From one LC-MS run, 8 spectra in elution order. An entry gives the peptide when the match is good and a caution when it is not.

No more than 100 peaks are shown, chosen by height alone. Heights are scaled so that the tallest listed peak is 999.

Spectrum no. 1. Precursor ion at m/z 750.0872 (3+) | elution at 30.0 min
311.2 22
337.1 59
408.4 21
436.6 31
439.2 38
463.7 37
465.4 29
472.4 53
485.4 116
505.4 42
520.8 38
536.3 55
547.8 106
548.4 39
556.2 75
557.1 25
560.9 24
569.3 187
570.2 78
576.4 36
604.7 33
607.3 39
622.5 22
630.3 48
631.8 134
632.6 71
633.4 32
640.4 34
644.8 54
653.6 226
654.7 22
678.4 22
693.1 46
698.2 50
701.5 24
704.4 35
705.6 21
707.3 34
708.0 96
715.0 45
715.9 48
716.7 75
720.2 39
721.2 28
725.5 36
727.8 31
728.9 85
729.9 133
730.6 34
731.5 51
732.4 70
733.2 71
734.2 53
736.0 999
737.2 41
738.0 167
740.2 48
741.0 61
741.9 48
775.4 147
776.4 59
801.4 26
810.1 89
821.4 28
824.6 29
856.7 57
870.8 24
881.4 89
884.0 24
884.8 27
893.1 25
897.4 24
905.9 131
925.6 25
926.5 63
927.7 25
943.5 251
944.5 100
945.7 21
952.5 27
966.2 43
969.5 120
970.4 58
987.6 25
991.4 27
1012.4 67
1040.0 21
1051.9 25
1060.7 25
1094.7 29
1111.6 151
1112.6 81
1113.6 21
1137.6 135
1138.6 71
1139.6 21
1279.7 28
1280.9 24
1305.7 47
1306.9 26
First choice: KPAAAPAPAPAPAPAPAK[Carbamyl]PKEEK
Estimated probability: 80%
Close rivals: KPAAAPAPAPAPAPAPAKPK[Carbamyl]EEK (prob. 10%)
Positional isomers that this scan does not fully resolve.
Organism: Mus musculus
Ions assigned under the best match: 943.5 [b11], 653.6 [y12++], 569.3 [y10++], 1111.6 [b13], 775.4 [b9], 1137.6 [y10], 631.8 [b15-NH3++ or b15-H2O++], 905.9 [y18++], 969.5 [y8], 485.4 [y8++], 944.5 [b11 iso1], 810.1 [b18++], 728.9 [y14-NH3++ or y14-H2O++], 1112.6 [b13 iso1], 556.2 [b13++], 1138.6 [y10 iso1], 776.4 [b9 iso1], 970.4 [y8 iso1], 536.3 [b6], 630.3 [y5], 1305.7 [y12], 607.3 [b7], 439.2 [b5], 704.4 [b8], 821.4 [y16++], 1279.7 [b15], 952.5 [y8-NH3], 801.4 [y6], 1306.9 [y12 iso1]

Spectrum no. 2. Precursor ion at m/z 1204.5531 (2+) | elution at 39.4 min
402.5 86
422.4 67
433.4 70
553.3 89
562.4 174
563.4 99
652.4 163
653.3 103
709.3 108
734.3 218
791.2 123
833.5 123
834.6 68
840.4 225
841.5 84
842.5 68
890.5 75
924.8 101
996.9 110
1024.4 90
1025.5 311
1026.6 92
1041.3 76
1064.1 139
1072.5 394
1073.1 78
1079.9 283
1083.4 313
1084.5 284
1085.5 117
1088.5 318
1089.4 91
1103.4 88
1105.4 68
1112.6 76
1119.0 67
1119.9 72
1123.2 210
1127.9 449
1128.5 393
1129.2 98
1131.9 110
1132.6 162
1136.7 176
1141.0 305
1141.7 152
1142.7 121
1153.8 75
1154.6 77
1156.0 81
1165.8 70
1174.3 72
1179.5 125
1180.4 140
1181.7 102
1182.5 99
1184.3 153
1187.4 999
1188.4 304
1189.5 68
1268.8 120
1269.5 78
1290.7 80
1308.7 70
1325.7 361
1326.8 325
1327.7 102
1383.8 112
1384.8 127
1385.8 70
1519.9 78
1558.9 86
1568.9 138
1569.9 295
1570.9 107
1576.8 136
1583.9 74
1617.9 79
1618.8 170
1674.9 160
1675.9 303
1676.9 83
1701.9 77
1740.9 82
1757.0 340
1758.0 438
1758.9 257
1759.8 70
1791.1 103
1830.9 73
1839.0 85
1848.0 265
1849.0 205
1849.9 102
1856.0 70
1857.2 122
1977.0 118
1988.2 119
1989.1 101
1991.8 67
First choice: HQGVMVGMGQK[Carbamidomethyl]DSYVGDEAQSK
Estimated probability: 45%
Close rivals: HQGVMVGMGQKD[Carbamidomethyl]SYVGDEAQSK (prob. 25%)
Positional isomers that this scan does not fully resolve.
Ions assigned under the best match: 1758.0 [y16 iso1], 1072.5 [y20++], 1325.7 [b12], 1757.0 [y16], 1326.8 [b12 iso1], 1088.5 [b20++], 1083.4 [y10], 1025.5 [b10], 840.4 [b8], 734.3 [y7], 562.4 [y5], 652.4 [b6], 1674.9 [b15], 1180.4 [y11-H2O], 1568.9 [y14], 833.5 [y8], 1383.8 [y12], 709.3 [b7], 1026.6 [b10 iso1], 553.3 [b5], 841.5 [b8 iso1], 1856.0 [y17], 1308.7 [b12-NH3], 433.4 [y4], 834.6 [y8 iso1], 422.4 [b4]

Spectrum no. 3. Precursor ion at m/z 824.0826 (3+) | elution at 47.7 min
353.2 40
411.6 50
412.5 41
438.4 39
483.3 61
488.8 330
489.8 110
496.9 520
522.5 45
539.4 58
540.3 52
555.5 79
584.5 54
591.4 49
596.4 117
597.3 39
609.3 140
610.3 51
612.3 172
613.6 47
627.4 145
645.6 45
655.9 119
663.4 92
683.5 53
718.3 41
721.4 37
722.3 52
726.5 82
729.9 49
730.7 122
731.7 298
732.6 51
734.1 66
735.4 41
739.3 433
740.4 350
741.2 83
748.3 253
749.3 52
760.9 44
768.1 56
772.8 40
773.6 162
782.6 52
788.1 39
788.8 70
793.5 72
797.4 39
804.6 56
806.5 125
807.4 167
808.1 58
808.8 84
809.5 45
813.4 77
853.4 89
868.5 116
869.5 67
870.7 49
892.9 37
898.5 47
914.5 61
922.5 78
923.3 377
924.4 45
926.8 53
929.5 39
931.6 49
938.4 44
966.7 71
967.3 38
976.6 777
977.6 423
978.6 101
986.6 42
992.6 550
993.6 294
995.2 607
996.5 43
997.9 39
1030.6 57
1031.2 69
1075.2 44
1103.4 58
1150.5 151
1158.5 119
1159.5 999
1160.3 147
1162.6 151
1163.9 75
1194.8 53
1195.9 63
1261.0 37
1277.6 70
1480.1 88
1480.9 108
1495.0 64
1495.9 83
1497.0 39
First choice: GPP[Oxidation]GSAGSP[Oxidation]GKDGLNGLP[Oxidation]GPIGPP[Oxidation]GPR
Estimated probability: 55%
Close rivals: GP[Oxidation]PGSAGSP[Oxidation]GKDGLNGLP[Oxidation]GPIGPP[Oxidation]GPR (prob. 5%)
Positional isomers that this scan does not fully resolve.
Ions assigned under the best match: 976.6 [y10], 977.6 [y10 iso1], 488.8 [y10++], 748.3 [b17++], 773.6 [y16++], 627.4 [b8], 609.3 [b8-H2O], 806.5 [y8], 1158.5 [y25++], 596.4 [y6], 922.5 [y19++], 483.3 [b6], 539.4 [y5], 804.6 [b18++], 722.3 [b9-H2O], 610.3 [b8-H2O iso1], 597.3 [y6 iso1], 797.4 [b10]

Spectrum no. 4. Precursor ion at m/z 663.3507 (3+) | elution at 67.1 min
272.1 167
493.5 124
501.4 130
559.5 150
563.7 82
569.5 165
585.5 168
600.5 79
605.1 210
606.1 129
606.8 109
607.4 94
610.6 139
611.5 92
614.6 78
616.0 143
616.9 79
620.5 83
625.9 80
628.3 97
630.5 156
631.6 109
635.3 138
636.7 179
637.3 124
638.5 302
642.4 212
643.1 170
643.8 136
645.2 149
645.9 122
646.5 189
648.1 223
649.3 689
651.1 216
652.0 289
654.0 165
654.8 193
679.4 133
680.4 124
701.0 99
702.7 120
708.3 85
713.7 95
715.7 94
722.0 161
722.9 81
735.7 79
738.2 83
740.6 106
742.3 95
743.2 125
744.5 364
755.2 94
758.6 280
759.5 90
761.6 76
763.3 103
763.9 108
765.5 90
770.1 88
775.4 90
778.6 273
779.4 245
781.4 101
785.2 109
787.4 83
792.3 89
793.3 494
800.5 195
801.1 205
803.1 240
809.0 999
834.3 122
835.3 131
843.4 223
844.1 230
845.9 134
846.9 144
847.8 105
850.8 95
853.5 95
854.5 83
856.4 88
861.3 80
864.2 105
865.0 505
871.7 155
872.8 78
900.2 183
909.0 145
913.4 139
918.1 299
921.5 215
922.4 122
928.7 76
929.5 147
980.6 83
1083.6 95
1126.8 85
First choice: [Carbamyl]-ALKDEEKMELQEIQLK
Estimated probability: 65%
Close rivals: ALKDEEK[Carbamyl]MELQEIQLK (prob. 15%); ALK[Carbamyl]DEEKMELQEIQLK (prob. 5%)
Positional isomers that this scan does not fully resolve.
Ions assigned under the best match: 865.0 [b14++], 744.5 [b12++], 758.6 [y6], 921.5 [b15++], 801.1 [b13++], 630.5 [y5 or y10++], 559.5 [b9++], 616.0 [b10++], 501.4 [y4], 600.5 [b5], 928.7 [y15-H2O++]

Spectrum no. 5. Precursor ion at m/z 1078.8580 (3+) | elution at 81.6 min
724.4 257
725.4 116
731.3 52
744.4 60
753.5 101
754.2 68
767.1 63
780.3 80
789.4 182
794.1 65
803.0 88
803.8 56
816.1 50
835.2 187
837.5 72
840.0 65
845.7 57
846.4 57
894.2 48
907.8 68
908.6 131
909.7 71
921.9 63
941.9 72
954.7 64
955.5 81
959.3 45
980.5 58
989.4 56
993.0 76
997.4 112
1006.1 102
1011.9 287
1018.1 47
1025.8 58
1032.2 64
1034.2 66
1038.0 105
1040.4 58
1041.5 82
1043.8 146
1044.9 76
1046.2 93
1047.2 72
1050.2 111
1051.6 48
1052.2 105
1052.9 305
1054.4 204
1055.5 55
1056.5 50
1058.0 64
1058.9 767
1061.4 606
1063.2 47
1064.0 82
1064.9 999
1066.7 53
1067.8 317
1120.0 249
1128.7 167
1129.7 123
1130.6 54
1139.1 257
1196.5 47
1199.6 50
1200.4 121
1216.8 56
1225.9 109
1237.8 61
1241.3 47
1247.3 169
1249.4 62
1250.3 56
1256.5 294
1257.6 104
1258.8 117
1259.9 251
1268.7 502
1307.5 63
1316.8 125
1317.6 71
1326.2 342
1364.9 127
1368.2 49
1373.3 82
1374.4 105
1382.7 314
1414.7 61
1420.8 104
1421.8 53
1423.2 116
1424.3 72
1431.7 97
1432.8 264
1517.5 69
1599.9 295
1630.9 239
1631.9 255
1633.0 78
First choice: TTGIVLDSGDGVTHNVPIYEGYALPHAIMR + a calcium ion in place of two protons (+37.947 Da) (site open)
Estimated probability: 90%
Ions assigned: 724.4 [y6], 1631.9 [y14 iso1], 1630.9 [y14], 1054.4 [b11], 1247.3 [b24-H2O++], 1128.7 [y10], 1316.8 [y24-H2O++], 1129.7 [y10 iso1], 725.4 [y6 iso1], 997.4 [b10], 1420.8 [y12], 753.5 [b15++], 1431.7 [y26++], 803.0 [b16++], 1041.5 [y18++], 1373.3 [b26++ or y25-H2O++], 837.5 [y7], 1055.5 [b11 iso1], 1421.8 [y12 iso1], 1199.6 [b23++]

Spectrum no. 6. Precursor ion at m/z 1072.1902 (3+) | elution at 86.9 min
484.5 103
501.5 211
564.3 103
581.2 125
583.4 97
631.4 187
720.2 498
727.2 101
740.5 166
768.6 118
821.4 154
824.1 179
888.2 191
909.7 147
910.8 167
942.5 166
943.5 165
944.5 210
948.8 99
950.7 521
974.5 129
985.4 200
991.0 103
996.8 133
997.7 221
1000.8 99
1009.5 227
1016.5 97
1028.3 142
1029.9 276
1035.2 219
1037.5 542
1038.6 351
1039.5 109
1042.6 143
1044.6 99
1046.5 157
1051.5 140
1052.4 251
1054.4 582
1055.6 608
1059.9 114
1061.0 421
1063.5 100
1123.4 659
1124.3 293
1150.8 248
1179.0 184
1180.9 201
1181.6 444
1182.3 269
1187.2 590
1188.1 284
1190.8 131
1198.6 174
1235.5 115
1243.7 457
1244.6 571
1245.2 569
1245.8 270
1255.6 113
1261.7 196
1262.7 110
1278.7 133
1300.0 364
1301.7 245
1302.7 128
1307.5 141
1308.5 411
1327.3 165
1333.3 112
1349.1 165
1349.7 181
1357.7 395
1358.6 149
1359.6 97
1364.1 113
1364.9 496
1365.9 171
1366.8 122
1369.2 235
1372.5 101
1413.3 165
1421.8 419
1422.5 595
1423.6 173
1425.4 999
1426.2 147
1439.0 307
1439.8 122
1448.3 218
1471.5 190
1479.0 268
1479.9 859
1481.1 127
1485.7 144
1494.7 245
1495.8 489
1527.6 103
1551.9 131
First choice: EKN[Deamidated]DLQLQVQAEAEGLADAEERC[Carbamidomethyl]DQLIK
Estimated probability: 55%
Close rivals: EKNDLQ[Deamidated]LQVQAEAEGLADAEERC[Carbamidomethyl]DQLIK (prob. 25%)
Positional isomers that this scan does not fully resolve.
Ions assigned under the best match: 1123.4 [y20++], 1187.2 [y21++], 1243.7 [y22++], 1421.8 [b25++ or y25++], 1357.7 [b24++], 1300.0 [b23++], 1009.5 [y18++], 501.5 [y4], 1261.7 [y10], 909.7 [y16++], 1051.5 [b9-H2O], 1262.7 [y10 iso1]

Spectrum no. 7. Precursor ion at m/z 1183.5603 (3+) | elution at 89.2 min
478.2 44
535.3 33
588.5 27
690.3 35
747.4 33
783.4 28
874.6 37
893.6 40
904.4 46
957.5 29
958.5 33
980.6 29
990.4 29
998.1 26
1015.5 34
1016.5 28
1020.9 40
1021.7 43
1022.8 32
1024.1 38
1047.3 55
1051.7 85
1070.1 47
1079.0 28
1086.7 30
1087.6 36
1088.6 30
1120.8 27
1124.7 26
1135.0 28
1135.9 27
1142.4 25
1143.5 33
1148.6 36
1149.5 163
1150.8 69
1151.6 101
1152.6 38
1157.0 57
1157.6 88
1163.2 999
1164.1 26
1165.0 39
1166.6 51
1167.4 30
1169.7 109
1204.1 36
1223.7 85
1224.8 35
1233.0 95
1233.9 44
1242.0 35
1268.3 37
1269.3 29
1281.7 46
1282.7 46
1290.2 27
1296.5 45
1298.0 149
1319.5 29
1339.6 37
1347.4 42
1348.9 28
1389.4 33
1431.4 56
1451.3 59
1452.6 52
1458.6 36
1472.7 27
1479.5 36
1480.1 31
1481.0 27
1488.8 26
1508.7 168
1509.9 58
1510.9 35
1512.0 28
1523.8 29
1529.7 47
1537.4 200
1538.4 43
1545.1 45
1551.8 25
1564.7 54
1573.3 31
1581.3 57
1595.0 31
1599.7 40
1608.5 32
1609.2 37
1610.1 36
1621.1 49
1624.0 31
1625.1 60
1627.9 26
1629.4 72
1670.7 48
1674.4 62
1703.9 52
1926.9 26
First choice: FRC[Carbamidomethyl]PETLFQPSFIGM[Carbamidomethyl]ESAGIHETTYNSIMK
Estimated probability: 15%
Close rivals: FRC[Carbamidomethyl]PETLFQPSFIGME[Carbamidomethyl]SAGIHETTYNSIMK (prob. 10%)
Positional isomers that this scan does not fully resolve.
Ions assigned under the best match: 1163.2 [b20++], 1151.6 [a9], 1223.7 [y10], 1051.7 [b8], 904.4 [b7], 478.2 [y4], 690.3 [b5], 1224.8 [y10 iso1], 957.5 [y8], 1551.8 [y14]

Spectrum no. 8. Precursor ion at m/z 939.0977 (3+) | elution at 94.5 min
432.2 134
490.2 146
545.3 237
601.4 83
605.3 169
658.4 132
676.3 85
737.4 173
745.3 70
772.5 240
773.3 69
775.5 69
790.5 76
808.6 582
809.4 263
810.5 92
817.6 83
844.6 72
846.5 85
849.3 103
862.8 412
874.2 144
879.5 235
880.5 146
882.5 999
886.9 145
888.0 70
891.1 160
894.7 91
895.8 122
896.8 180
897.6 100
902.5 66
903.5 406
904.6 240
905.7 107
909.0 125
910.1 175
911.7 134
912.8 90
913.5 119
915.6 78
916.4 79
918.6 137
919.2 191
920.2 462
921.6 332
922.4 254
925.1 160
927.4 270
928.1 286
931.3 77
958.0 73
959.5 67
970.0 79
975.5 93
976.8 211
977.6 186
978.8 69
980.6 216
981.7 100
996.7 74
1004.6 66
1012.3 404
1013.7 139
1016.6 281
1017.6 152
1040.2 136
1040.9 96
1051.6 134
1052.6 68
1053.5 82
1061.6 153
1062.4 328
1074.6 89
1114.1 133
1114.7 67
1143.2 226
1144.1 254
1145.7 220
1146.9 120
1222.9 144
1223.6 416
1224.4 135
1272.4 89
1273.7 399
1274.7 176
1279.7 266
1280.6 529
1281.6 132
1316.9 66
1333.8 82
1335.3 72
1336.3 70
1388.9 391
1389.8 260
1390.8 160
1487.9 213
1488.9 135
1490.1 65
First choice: EKLC[Carbamidomethyl]YVALDFENEMATAASSSSLEK + a sodium ion in place of a proton (+21.982 Da) (site open)
Estimated probability: 90%
Ions assigned: 808.6 [y8], 920.2 [y17++], 862.8 [y16++], 1012.3 [y19++], 1279.7 [y23++], 809.4 [y8 iso1], 545.3 [y5-H2O], 879.5 [y9], 1143.2 [y21++], 980.6 [y10], 976.8 [y18++], 737.4 [y7], 1061.6 [y20++], 880.5 [y9 iso1], 918.6 [b15++], 1040.2 [b18++], 1051.6 [y11], 981.7 [y10 iso1], 1074.6 [b19-H2O++ or b9-H2O], 846.5 [b7-H2O], 676.3 [b5-H2O], 817.6 [b13++], 790.5 [y8-H2O], 775.5 [b6-H2O], 1052.6 [y11 iso1], 959.5 [b8-H2O], 1004.6 [b17++]

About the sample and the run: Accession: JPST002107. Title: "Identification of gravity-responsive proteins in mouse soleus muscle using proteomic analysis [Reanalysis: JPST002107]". Sample: Mus musculus. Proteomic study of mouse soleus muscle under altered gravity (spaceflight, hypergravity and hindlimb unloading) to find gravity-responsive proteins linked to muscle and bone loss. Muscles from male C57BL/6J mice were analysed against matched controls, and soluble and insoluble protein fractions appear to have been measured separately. Experimental condition: strain: C57BL/6J; material: soleus muscle; treatment: hypergravity. Digestion of the proteins employed trypsin. MS instrument: LTQ Orbitrap Elite. Low-resolution MS/MS; allow 0.5 m/z on fragment masses.